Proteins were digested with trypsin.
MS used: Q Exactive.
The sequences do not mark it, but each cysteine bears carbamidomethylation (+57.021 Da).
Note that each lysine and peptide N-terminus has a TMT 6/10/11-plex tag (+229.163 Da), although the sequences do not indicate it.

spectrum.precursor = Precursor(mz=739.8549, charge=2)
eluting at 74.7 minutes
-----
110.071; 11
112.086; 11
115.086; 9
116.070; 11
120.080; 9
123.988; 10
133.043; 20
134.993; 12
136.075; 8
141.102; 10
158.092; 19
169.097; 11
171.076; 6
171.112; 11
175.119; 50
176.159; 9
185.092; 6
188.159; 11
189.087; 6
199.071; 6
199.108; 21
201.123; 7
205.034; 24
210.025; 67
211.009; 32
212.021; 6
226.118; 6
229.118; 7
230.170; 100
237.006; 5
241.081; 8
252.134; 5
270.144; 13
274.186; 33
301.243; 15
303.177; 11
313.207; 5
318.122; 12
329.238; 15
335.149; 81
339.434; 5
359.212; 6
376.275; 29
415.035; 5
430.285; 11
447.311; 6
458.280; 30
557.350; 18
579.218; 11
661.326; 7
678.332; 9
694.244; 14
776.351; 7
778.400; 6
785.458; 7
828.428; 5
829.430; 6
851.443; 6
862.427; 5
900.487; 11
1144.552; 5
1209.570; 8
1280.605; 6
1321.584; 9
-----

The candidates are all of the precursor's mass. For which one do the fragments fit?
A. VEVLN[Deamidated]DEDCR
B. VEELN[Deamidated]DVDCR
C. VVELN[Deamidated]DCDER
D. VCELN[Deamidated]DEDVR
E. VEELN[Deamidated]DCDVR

A - VEVLN[Deamidated]DEDCR. Count of matched b and y ions: 10 for A, 5 for B, 7 for C, 3 for D and 4 for E.

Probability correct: 99%
Peaks accounted for: Imm-R-NH3 112.086, Imm-C(cam) 133.043, y1-NH3 158.092, y1 175.119, whole tag 230.170, a1 301.243, y2-NH3 318.122, b1 329.238, y2 335.149, a2 430.285, b2 458.280, b3 557.350, y4 579.218, y5 694.244, b5 785.458, b6 900.487, b8 1144.552